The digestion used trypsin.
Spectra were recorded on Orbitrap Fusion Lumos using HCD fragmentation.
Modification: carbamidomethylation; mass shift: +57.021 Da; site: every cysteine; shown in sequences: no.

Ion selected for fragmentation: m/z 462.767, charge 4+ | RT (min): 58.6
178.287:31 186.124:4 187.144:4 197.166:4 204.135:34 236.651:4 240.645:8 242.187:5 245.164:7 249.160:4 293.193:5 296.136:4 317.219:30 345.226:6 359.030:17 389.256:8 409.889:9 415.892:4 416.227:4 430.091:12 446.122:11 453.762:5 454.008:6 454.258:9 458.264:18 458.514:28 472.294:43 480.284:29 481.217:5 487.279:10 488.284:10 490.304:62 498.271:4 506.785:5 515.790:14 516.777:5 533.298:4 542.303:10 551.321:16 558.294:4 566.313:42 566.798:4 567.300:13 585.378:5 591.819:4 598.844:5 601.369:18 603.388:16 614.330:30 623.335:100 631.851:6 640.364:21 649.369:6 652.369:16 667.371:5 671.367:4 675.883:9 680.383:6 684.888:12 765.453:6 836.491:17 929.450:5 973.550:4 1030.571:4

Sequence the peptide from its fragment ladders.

The precursor m/z of 462.767 at charge 4+ translates to a neutral mass of 1847.039 Da.

y ions in order from the C-terminus, measured from water plus a proton (19.018):
y2 204.135: +185.117 = a gap consistent with G + K
y3 317.219: +113.084 = L/I
y4 480.284: +163.065 = Y
y5 551.321: +71.037 = A
y6 652.369: +101.048 = T
y7 765.453: +113.084 = L/I
y8 836.491: +71.038 = A
y9 973.550: +137.059 = H
y10 1030.571: +57.021 = G
Whole peptide (MH+) minus the last y ion: 817.48 = a gap that this step does not resolve

From a start of one proton (1.007), the b ions read from the N-terminal end:
b2 242.187: +241.180 = a gap consistent with K + L/I
b3 389.256: +147.069 = F
b4 490.304: +101.048 = T
b5 603.388: +113.084 = L/I

From b 603.388, y 1030.571 and the neutral mass: 215.09 = a gap consistent with N + T, or Q + S

Reading, N- to C-terminus: [241.180]FTL[215.09]GHALTAYL[185.117] (unresolved stretches are given as masses). L is written for L/I.

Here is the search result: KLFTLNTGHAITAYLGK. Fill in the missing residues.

241.180 Da is KL, whose residues add up to 241.179.
215.09 Da is NT, whose residues add up to 215.091.
185.117 Da is GK, whose residues add up to 185.116.
Calculated mass 1847.031 Da; observed 1847.039 Da.

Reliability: confident
Annotation: b3-H2O++ (186.12), y2 (204.14), b4-H2O++ (236.65), y4++ (240.65), b2 (242.19), b5-H2O++ (293.19), internal-TGH (296.14), y3 (317.22), b3 (389.26), y12+++ (415.89), y12+++ isotope (416.23), prec-H2O++++ (458.26), prec-NH3++++ (458.51), b4-H2O (472.29), y4 (480.28), y9++ (487.28), b4 (490.30), b9-NH3++ (498.27), b9++ (506.79), y10++ (515.79), b10-H2O++ (533.30), b10++ (542.30), y5 (551.32), y11++ (566.31), b5-H2O (585.38), b11++ (598.84), b5 (603.39), y12-H2O++ (614.33), y12++ (623.34), b12-H2O++ (640.36), b12++ (649.37), y6 (652.37), y13-NH3++ (671.37), b13-H2O++ (675.88), b13++ (684.89), y7 (765.45), y8 (836.49), y9 (973.55), y10 (1030.57)